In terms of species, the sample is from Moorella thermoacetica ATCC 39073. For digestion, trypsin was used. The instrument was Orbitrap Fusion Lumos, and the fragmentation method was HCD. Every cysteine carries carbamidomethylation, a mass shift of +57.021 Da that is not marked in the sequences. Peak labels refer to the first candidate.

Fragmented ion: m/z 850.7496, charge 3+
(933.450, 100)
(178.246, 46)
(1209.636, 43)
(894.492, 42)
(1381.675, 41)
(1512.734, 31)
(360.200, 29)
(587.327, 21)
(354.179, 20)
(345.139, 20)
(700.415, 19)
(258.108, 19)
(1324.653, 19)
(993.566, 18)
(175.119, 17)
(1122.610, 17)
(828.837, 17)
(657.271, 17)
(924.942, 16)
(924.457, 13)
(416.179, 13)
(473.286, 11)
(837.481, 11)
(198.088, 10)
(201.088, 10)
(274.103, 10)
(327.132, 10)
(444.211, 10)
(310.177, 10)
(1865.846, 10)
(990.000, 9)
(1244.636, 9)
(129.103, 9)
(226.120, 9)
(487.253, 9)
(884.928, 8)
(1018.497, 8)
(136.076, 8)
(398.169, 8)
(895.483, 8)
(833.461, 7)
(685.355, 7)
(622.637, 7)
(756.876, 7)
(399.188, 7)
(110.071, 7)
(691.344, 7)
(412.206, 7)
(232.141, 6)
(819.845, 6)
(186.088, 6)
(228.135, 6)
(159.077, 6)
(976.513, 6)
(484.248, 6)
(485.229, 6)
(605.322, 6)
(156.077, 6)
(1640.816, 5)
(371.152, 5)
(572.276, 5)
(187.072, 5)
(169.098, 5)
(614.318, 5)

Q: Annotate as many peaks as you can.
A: {"H immonium": 110.07, "b2": 159.08, "internal PA": 169.10, "y1": 175.12, "internal GQ": 186.09, "internal GE": 187.07, "b3-H2O": 198.09, "internal EA": 201.09, "internal PAG": 226.12, "internal LN": 228.14, "y2": 232.14, "internal GEA": 258.11, "internal SGE": 274.10, "b4-H2O": 327.13, "b4": 345.14, "internal PAGQ": 354.18, "y4": 360.20, "b5-H2O": 398.17, "b5": 416.18, "y5": 473.29, "b7": 572.28, "y6": 587.33, "y12^2": 605.32, "b8": 685.36, "y14^2": 691.34, "y7": 700.42, "y15^2": 756.88, "y8": 837.48, "y18^2": 884.93, "y9": 894.49, "y19-H2O^2": 924.46, "y19-NH3^2": 924.94, "y19^2": 933.45, "y20^2": 990.00, "y10": 993.57, "y21^2": 1018.50, "y11": 1122.61, "y12": 1209.64, "y13": 1324.65, "y14": 1381.68, "y15": 1512.73}

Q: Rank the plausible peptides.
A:
* ASGEAVGLPAGQMGN[Deamidated]SEVGHLNIGAGR	99%

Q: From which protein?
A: 2,3-bisphosphoglycerate-independent phosphoglycerate mutase (gpmI, Q2RLT9), residues 50 to 76; the same sequence is also encoded elsewhere (other genes: 1).

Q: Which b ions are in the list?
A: b2, b4, b5, b7 and b8.

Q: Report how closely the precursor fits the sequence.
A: The m/z should be 850.7504 in theory, so the error is -0.9 ppm.